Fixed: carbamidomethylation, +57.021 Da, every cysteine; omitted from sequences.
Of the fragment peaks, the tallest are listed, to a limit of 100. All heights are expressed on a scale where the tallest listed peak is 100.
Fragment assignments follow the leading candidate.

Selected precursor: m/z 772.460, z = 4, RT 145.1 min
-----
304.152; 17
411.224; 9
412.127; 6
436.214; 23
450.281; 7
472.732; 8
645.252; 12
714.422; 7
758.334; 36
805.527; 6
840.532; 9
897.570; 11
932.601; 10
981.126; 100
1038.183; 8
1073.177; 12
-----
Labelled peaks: [(840.532, "y15 2+"), (932.601, "y17 2+"), (981.126, "y18 2+"), (1073.177, "y20 2+"), (645.252, "b6"), (758.334, "b7"), (411.224, "internal PAEL")]
Shortlist: {"M[Oxidation]EAPAELLAALPALATALALLLAWLLVRR": 0.60}
Precursor neutral mass: 3085.811 Da

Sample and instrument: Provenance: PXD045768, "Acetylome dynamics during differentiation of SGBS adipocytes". This one is from Homo sapiens. Experimental condition: strain: SGBS; material: differentiating adipocytes (cells); treatment: adipogenic differentiation; extract: acetyl-lysine immunoaffinity enriched peptides. Proteins were cut into peptides with trypsin. The peptides were measured on Q Exactive HF.